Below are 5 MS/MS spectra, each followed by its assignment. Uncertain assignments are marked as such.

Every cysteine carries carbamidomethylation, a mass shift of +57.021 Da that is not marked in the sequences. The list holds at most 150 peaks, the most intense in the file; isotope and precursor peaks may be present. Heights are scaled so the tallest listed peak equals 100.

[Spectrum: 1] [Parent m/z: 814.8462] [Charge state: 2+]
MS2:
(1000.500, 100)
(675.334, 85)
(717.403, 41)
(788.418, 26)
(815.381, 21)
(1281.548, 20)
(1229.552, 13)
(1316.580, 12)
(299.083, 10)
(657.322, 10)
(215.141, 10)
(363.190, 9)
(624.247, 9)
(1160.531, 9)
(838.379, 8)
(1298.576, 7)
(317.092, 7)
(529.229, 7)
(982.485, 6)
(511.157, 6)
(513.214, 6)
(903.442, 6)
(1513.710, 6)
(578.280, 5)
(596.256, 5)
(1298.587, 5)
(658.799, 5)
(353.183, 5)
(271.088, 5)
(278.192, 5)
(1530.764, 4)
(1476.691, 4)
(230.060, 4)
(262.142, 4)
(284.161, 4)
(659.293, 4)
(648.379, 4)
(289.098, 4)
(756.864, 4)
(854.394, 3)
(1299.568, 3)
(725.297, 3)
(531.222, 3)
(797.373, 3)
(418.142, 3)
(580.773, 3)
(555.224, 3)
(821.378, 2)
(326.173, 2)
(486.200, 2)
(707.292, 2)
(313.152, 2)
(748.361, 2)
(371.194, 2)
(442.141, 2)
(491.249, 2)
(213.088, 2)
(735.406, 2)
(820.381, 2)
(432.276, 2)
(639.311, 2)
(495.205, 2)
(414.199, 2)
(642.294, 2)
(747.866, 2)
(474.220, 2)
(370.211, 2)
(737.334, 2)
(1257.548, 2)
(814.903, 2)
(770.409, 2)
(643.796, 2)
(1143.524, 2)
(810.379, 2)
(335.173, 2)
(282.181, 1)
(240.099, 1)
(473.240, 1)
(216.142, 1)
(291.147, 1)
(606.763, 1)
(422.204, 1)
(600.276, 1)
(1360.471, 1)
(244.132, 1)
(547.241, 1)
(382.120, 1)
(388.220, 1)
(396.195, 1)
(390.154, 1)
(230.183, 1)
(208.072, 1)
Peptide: LTSS[Phospho]CPDLPSQTDK, probability 85%; LTS[Phospho]SCPDLPSQTDK, probability 15%
The peaks do not settle the modification site.
PTMs: phosphorylation on S4 | Elemental formula: C63H106N17O29PS | Explained intensity: 56%
Fragment matches (first sequence): 262.142 is y2 | 363.190 is y3 | 491.249 is y4 | 578.280 is y5 | 675.334 is y6 | 788.418 is y7 | 903.442 is y8 | 1000.500 is y9 | 1160.531 is y10 | 580.773 is y10²⁺ | 215.141 is b2 | 244.132 is y2-H2O | 473.240 is y4-H2O | 474.220 is y4-NH3 | 657.322 is y6-H2O | 770.409 is y7-H2O | 982.485 is y9-H2O | 1229.552 is y11-H3PO4 | 1316.580 is y12-H3PO4 | 658.799 is y12-H3PO4²⁺ | 284.161 is b3-H2O | 371.194 is b4-H3PO4 | 531.222 is b5-H3PO4 | 213.088 is int(PD) | 313.152 is int(PSQ) | 326.173 is int(PDL) | 414.199 is int(PSQT) | 529.229 is int(PSQTD) | 216.142 is b2 M+1

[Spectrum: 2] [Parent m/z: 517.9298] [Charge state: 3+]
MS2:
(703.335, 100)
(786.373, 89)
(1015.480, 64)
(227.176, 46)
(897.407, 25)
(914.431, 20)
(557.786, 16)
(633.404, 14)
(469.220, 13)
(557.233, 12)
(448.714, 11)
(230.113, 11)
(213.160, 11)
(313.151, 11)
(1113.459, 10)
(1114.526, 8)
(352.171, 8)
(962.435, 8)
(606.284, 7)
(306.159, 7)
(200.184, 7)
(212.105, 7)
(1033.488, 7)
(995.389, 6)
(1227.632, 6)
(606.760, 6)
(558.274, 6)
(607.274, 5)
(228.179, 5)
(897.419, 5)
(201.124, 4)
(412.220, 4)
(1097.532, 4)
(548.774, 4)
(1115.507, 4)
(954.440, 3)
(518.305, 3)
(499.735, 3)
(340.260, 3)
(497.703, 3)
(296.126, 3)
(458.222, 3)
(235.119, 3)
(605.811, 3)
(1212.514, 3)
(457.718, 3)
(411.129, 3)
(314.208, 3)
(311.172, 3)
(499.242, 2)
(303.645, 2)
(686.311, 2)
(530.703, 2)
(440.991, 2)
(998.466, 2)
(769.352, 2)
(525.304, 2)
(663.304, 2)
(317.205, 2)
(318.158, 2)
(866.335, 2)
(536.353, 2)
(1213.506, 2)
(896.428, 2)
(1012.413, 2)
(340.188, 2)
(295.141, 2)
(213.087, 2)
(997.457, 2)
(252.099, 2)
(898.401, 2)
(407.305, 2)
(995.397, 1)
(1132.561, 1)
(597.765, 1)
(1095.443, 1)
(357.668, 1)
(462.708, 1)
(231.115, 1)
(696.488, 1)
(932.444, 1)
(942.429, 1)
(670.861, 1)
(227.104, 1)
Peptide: ILIVTQT[Phospho]PHYMR, probability 99%
PTMs: phosphorylation on T7 | Elemental formula: C67H111N18O20PS | Explained intensity: 72%
Fragment matches: 306.159 is y2 | 469.220 is y3 | 235.119 is y3²⁺ | 606.284 is y4 | 303.645 is y4²⁺ | 703.335 is y5 | 352.171 is y5²⁺ | 1012.413 is y7 | 1113.459 is y8 | 557.233 is y8²⁺ | 1212.514 is y9 | 606.760 is y9²⁺ | 663.304 is y10²⁺ | 227.176 is b2 | 340.260 is b3 | 686.311 is y5-NH3 | 786.373 is y6-H3PO4 | 866.335 is y6-H2O | 914.431 is y7-H3PO4 | 995.389 is y7-NH3 | 457.718 is y7-H3PO4²⁺ | 497.703 is y7-H2O²⁺ | 1015.480 is y8-H3PO4 | 1095.443 is y8-H2O | 557.786 is y9-H3PO4²⁺ | 597.765 is y9-H2O²⁺ | 1227.632 is y10-H3PO4 | 670.861 is y11-H3PO4²⁺ | 201.124 is int(VT) | 212.105 is int(TQ-H2O) | 213.160 is int(IV) | 230.113 is int(TQ) | 314.208 is int(IVT) | 411.129 is int(TQT[Phospho]) | 228.179 is b2 M+1 | 231.115 is int(TQ) M+1 | 458.222 is y7-H3PO4²⁺ M+1

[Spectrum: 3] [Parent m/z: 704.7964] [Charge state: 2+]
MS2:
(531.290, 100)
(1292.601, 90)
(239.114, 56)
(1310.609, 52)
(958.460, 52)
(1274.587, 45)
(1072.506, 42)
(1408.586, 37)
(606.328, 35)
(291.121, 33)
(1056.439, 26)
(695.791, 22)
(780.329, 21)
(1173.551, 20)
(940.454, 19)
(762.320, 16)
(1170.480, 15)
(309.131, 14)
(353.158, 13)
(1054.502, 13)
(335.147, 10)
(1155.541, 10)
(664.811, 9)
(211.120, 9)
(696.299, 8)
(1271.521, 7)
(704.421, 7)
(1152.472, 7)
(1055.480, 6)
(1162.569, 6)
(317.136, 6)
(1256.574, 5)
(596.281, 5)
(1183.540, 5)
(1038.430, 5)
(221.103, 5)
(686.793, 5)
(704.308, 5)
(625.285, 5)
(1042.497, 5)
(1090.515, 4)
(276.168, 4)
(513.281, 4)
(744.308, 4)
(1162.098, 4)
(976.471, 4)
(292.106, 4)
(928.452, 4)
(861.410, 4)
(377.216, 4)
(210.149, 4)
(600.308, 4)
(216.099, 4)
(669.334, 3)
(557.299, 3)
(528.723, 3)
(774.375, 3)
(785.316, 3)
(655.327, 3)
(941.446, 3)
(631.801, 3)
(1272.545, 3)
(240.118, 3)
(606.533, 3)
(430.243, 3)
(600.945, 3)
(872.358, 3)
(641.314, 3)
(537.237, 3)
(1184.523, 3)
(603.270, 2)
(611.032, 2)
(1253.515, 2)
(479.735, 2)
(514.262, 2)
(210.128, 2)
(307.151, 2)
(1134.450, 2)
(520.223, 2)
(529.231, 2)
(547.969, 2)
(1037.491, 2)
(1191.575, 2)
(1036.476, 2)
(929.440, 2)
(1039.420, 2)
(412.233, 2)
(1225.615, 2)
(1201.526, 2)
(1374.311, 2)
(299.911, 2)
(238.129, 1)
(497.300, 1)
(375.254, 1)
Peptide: HTNPSSSS[Phospho]PGTRT, probability 75%; HTNPSSS[Phospho]SPGTRT, probability 15%; HTNPSS[Phospho]SSPGTRT, probability 5%
The peaks do not settle the modification site.
Fragment matches (first sequence): 276.168 is y2 | 377.216 is y3 | 531.290 is y5 | 785.316 is y7 | 872.358 is y8 | 1056.439 is y10 | 528.723 is y10²⁺ | 1170.480 is y11 | 1271.521 is y12 | 239.114 is b2 | 353.158 is b3 | 537.237 is b5 | 513.281 is y5-H2O | 514.262 is y5-NH3 | 600.308 is y6-H3PO4 | 774.375 is y8-H3PO4 | 861.410 is y9-H3PO4 | 958.460 is y10-H3PO4 | 1038.430 is y10-H2O | 1039.420 is y10-NH3 | 479.735 is y10-H3PO4²⁺ | 1072.506 is y11-H3PO4 | 1152.472 is y11-H2O | 1173.551 is y12-H3PO4 | 1253.515 is y12-H2O | 221.103 is b2-H2O | 335.147 is b3-H2O | 780.329 is b8-H3PO4 | 596.281 is b12-H3PO4²⁺ | 211.120 is a2 | 695.791 is p-H2O²⁺ | 1408.586 is p | 216.099 is int(TN) | 412.233 is int(PGTR) | 240.118 is b2 M+1 | 696.299 is p-H2O²⁺ M+1

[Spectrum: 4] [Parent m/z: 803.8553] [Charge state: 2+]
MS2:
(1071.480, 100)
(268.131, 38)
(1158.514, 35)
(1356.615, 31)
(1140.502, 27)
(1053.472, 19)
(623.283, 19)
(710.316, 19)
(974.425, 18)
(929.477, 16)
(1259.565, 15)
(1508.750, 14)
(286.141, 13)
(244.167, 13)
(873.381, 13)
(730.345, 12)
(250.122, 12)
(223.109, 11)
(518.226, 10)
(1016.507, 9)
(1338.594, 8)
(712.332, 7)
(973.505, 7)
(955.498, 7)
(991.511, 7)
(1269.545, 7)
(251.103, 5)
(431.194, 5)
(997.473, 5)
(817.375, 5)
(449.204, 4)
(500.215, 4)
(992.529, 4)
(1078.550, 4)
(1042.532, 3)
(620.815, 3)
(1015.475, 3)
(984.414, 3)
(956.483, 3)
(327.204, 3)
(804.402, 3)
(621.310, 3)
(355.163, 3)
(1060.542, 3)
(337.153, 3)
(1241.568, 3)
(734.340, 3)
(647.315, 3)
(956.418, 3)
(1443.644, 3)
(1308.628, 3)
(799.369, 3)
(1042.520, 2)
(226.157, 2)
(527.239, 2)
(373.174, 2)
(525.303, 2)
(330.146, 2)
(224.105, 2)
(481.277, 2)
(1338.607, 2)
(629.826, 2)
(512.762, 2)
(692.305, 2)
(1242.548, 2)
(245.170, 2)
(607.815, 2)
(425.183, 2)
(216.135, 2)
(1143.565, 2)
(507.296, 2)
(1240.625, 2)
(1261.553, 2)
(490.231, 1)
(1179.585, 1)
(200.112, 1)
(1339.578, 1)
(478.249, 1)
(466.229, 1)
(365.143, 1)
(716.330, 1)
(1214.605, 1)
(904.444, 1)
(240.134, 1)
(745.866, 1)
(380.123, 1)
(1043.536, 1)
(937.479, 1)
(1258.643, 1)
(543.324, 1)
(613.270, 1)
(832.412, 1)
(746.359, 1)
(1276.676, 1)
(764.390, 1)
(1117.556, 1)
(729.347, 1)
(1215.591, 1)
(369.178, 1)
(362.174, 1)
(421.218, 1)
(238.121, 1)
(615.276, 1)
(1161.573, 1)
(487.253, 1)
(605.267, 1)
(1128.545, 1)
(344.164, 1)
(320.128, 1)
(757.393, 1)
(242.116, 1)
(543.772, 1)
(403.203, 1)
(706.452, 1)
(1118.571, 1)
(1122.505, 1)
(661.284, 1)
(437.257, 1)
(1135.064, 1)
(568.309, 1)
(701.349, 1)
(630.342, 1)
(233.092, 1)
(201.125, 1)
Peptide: YSPTSPTYSPTT[Phospho]PK, probability 98%
PTMs: phosphorylation on T12 | Elemental formula: C69H104N15O27P | Explained intensity: 68%
Fragment matches: 244.167 is y2 | 425.183 is y3 | 623.283 is y5 | 710.316 is y6 | 873.381 is y7 | 974.425 is y8 | 1071.480 is y9 | 1158.514 is y10 | 1259.565 is y11 | 1356.615 is y12 | 1443.644 is y13 | 251.103 is b2 | 449.204 is b4 | 734.340 is b7 | 226.157 is y2-H2O | 327.204 is y3-H3PO4 | 525.303 is y5-H3PO4 | 605.267 is y5-H2O | 692.305 is y6-H2O | 956.418 is y8-H2O | 973.505 is y9-H3PO4 | 1053.472 is y9-H2O | 487.253 is y9-H3PO4²⁺ | 527.239 is y9-H2O²⁺ | 1060.542 is y10-H3PO4 | 1140.502 is y10-H2O | 1161.573 is y11-H3PO4 | 1242.548 is y11-NH3 | 1258.643 is y12-H3PO4 | 1338.594 is y12-H2O | 1339.578 is y12-NH3 | 629.826 is y12-H3PO4²⁺ | 233.092 is b2-H2O | 330.146 is b3-H2O | 431.194 is b4-H2O | 518.226 is b5-H2O | 615.276 is b6-H2O | 716.330 is b7-H2O | 223.109 is a2 | 268.131 is int(SPT-H2O) | 286.141 is int(SPT) | 344.164 is int(PTY-H2O) | 362.174 is int(PTY) | 373.174 is int(SPTS) | 380.123 is int(PTT[Phospho]) | 245.170 is y2 M+1

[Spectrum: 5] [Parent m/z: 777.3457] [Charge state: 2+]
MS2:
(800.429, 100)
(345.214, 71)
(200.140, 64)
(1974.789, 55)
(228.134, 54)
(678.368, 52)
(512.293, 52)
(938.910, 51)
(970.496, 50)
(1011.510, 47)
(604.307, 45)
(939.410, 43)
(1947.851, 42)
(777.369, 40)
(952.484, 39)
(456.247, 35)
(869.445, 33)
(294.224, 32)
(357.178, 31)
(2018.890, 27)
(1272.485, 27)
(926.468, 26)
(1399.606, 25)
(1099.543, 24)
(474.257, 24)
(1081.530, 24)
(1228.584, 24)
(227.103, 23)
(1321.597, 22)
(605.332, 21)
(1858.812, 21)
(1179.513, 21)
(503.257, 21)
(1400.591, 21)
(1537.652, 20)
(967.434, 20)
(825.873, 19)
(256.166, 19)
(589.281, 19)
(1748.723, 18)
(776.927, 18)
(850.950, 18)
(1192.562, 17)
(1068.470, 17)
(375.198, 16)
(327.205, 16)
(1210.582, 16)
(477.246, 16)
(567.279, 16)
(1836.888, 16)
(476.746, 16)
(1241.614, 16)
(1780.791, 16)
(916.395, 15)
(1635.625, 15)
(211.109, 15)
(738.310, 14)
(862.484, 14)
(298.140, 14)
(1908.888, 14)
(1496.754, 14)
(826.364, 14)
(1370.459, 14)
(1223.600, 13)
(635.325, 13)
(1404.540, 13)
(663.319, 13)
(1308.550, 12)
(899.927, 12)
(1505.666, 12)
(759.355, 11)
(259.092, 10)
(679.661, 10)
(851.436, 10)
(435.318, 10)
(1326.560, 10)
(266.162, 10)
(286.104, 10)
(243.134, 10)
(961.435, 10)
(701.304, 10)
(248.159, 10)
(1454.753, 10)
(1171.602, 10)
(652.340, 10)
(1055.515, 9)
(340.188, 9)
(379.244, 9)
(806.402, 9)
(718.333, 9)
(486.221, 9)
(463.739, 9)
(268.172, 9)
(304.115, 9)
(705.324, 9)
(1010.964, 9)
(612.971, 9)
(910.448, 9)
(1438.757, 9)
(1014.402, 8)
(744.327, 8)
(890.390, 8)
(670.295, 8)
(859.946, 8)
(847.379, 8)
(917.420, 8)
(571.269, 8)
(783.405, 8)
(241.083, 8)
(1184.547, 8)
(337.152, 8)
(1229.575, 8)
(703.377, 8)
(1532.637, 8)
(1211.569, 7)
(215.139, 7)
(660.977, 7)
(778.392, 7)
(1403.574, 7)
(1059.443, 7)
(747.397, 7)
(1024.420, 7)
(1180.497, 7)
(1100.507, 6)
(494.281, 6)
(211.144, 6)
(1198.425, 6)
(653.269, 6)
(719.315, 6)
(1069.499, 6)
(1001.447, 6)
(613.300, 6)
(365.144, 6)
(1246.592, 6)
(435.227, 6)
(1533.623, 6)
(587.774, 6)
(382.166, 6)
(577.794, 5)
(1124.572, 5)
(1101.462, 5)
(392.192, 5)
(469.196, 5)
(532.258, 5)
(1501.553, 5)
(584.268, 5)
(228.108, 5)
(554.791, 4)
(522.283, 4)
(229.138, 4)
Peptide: NLEETS[Phospho]PVTQAER, probability 99%
PTMs: phosphorylation on S6 | Elemental formula: C60H101N18O28P | Explained intensity: 26%
Fragment matches: 375.198 is y3 | 503.257 is y4 | 604.307 is y5 | 703.377 is y6 | 800.429 is y7 | 967.434 is y8 | 1068.470 is y9 | 1326.560 is y11 | 228.134 is b2 | 357.178 is b3 | 486.221 is b4 | 1179.513 is b10 | 783.405 is y7-NH3 | 869.445 is y8-H3PO4 | 435.227 is y8-H3PO4²⁺ | 970.496 is y9-H3PO4 | 1099.543 is y10-H3PO4 | 1180.497 is y10-NH3 | 1228.584 is y11-H3PO4 | 1308.550 is y11-H2O | 211.109 is b2-NH3 | 469.196 is b4-NH3 | 1081.530 is b10-H3PO4 | 200.140 is a2 | 229.138 is b2 M+1

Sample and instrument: Derived from Homo sapiens. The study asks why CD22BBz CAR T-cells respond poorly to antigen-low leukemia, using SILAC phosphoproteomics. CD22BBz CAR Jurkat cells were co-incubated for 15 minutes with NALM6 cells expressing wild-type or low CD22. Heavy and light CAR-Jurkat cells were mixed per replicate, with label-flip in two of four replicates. Proteolytic enzyme: trypsin. The instrument used was Q Exactive HF-X. The peak lists were processed by MaxQuant, which moves fragments of known charge to their 1+ m/z.